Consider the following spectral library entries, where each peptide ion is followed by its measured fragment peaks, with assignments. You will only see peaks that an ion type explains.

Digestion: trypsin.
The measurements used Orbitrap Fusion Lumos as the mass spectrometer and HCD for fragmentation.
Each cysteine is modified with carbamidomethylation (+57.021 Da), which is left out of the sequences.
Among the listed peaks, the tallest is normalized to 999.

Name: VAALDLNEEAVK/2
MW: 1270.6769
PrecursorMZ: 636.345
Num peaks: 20
102.06 121 Imm-E
129.10 929 y1-H2O
130.09 175 y1-NH3
143.12 720 a2
147.11 410 y1
171.11 999 b2
242.15 771 b3
246.18 109 y2
300.16 361 internal-ALD
317.22 117 y3
446.26 92 y4
470.26 90 b5
575.30 96 y5
627.35 90 precursor-H2O 2+
689.35 307 y6
802.43 325 y7
917.46 869 y8
1030.54 297 y9
1101.58 375 y10
1172.62 102 y11
P(correct): 99%

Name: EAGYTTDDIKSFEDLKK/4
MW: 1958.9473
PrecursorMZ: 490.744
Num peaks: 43
120.08 233 Imm-F
129.10 498 y1-H2O
130.09 169 y1-NH3
136.08 999 Imm-Y
147.11 150 y1
173.09 152 a2
175.11 138 internal-TT-CO
183.08 239 b2-H2O
185.09 47 internal-TT-H2O
193.10 499 internal-GY-CO
194.65 86 y3 2+
201.09 34 b2
203.10 96 internal-TT
207.11 43 internal-SF-CO
217.08 40 internal-TD
221.09 50 internal-GY
235.11 202 internal-SF
237.12 43 internal-YT-CO
242.19 57 internal-IK
265.12 33 internal-YT
275.21 75 y2
332.11 60 internal-TDD
369.89 51 y9 3+
388.29 101 y3
433.16 46 internal-TTDD
433.74 42 y7 2+
480.26 51 y12 3+
497.78 98 y8 2+
503.32 59 y4
504.21 50 b5-H2O
513.94 43 y13 3+
514.27 48 y13 3+ M+1
554.33 126 y9 2+
611.84 127 y10 2+
632.36 44 y5
660.35 34 y11-H2O 2+
660.85 34 y11-H2O 2+ M+1
669.35 391 y11 2+
719.88 263 y12 2+
770.40 234 y13 2+
779.43 49 y6
866.47 216 y7
994.56 77 y8
P(correct): 99%

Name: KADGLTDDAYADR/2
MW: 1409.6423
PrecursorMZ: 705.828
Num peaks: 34
101.11 90 a1
136.08 495 Imm-Y
158.09 77 y1-NH3
175.12 999 y1
182.13 102 b2-H2O
183.11 143 b2-NH3
200.14 280 b2
235.11 380 internal-AY
244.09 73 internal-ADG
273.12 96 y2-NH3
290.15 87 y2
297.16 114 b3-H2O
298.14 99 b3-NH3
315.17 511 b3
361.18 119 y3
457.28 216 a5
485.27 272 b5
524.25 104 y4
586.32 87 b6
595.29 723 y5
673.35 83 a7
696.83 370 precursor-H2O 2+
697.32 543 precursor-NH3 2+
701.35 121 b7
710.31 451 y6
816.38 167 b8
825.34 388 y7
887.41 80 b9
926.39 948 y8
1039.47 150 y9
1096.49 592 y10
1211.52 556 y11
1236.54 73 b12
1282.56 429 y12
P(correct): 99%